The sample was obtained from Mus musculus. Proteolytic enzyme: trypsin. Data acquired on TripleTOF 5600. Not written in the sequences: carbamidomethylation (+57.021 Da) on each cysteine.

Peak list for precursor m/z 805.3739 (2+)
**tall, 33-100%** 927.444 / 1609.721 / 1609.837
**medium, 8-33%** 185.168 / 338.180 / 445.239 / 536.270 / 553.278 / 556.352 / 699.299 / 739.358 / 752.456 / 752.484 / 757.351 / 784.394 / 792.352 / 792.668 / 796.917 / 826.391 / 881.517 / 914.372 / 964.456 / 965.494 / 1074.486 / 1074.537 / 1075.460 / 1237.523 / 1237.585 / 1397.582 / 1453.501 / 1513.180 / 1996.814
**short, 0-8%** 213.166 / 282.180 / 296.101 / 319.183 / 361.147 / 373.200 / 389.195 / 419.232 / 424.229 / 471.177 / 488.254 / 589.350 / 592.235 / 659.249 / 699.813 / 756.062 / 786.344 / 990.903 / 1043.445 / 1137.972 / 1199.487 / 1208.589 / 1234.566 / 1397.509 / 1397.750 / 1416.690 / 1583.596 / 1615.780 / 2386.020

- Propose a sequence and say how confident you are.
  LVCYFTSWSQYR
Estimated probability: 99%

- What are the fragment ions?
  a2 (185.168); y2 (338.180); b3 (373.200); CYF internal (471.177); y4 (553.278); y10²⁺ (699.299); y5 (739.358); y6 (826.391); y7 (927.444); y8 (1074.486); y9 (1237.585); y10 (1397.582)

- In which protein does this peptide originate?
  Chitinase-3-like protein 1 (Chi3l1, Q61362), residues 32 to 43.

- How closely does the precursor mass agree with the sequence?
  Using the theoretical m/z of 805.3770, one obtains an error of -3.9 ppm.

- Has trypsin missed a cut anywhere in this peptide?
  None were missed.